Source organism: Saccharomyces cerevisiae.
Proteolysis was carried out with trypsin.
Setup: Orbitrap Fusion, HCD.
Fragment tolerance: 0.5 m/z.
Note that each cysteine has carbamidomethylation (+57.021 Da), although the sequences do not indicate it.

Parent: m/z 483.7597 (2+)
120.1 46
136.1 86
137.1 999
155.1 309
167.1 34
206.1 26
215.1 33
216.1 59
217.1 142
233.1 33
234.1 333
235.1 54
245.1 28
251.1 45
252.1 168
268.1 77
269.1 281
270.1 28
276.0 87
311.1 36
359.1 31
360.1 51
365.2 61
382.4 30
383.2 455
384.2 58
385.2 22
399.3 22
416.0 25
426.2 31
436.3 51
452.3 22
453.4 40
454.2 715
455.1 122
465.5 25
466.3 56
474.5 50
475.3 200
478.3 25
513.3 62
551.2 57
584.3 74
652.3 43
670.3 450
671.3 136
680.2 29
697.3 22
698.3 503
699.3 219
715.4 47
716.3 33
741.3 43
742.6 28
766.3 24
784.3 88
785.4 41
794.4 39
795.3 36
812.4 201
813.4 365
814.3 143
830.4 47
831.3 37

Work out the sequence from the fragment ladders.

From precursor m/z 483.7597 and charge 2+, the neutral mass comes to 965.505 Da.

Take water plus a proton (19.018) as the start and read the y series from the C-terminus:
y? 155.1: +136.1 = an unassigned stretch
y? 269.1: +114.0 = N
y? 513.3: +244.2 = tentatively D + E, or F + P, or L/I + M, or M(+15.99) + P, order unknown
y? 584.3: +71.0 = A
Taking the last y ion from MH+ leaves 382.2 = an unassigned stretch

b ladder as read from the N-terminus, with a proton (1.007) as the base:
b? 268.1: +267.1 = an unassigned stretch
b? 383.2: +115.1 = D
b? 454.2: +71.0 = A
b? 551.2: +97.0 = P
b? 698.3: +147.1 = F
b? 812.4: +114.1 = N
The whole peptide (MH+ - H2O) lies 136.1 above the last b ion, matching an unassigned stretch

Putting the steps together: {267.1}DAPFN{136.1}. This is not a full sequence.

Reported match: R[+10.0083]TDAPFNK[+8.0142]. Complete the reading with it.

R[+10.0083]T weighs 267.157, for the gap of 267.1.
K[+8.0142] weighs 136.109, for the gap of 136.1.
Total: 965.505 Da calculated, 965.505 Da from the precursor.

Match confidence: 99%
Fragment annotation: y1 (155.1), y2 (269.1), y4 (513.3), y5 (584.3), b2 (268.1), b3 (383.2), b4 (454.2), b5 (551.2), b6 (698.3), b7 (812.4), y1-H2O (137.1), y2-NH3 (252.1), b3-H2O (365.2), b4-H2O (436.3), b6-H2O (680.2), b7-H2O (794.4), a4 (426.2), a7 (784.3), immonium F (120.1), b3 iso1 (384.2), b4 iso1 (455.1)